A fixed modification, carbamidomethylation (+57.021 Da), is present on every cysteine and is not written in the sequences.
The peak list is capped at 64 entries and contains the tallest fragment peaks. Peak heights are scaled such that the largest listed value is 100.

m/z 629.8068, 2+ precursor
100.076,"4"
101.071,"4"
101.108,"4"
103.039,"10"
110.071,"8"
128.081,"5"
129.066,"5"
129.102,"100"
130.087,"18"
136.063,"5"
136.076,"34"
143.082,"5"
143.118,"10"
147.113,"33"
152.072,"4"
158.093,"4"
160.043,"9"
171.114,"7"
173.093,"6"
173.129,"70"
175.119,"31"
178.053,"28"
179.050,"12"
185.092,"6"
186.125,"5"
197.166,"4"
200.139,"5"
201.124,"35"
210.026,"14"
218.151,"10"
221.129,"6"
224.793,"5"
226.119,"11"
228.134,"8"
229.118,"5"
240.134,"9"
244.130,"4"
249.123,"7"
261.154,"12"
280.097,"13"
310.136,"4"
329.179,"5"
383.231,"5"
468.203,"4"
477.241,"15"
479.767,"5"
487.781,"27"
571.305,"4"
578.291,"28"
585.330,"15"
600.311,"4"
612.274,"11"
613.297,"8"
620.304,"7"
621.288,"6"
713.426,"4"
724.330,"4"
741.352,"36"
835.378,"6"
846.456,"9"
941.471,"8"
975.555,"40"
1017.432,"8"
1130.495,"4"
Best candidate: KLNNYSDYNK
Conf.: 0.98
Formula: C55H83N15O19; Calculated monoisotopic mass: 1257.5990 Da; Mass error: +0.1 ppm; Share of listed intensity explained: 27%; Bond coverage: 5 of 9; Protein match: Protein CASP (COY1, P34237); Location: 335-344; Residues whose order the peaks leave open: N3-D7
Assigned peaks:
m/z 101.11: a1
m/z 129.10: y1-H2O
m/z 130.09: y1-NH3
m/z 136.08: imm(Y)
m/z 147.11: y1
m/z 244.13: y2-NH3
m/z 261.15: y2
m/z 621.29: prec-NH3++
m/z 835.38: b7
m/z 1017.43: y8
m/z 1130.50: y9

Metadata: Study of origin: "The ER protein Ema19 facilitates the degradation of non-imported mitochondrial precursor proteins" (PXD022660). Species listed for the study: Chlamydomonas reinhardtii and Saccharomyces cerevisiae. Sample details: material: cell lysate; medium: full medium with 2% glucose; extract: GFP-Trap co-immunoprecipitation, on-bead tryptic digest. The digest was prepared with trypsin. Instrument of acquisition: Q Exactive HF. The software merged each recognised isotope cluster into one peak at charge 1.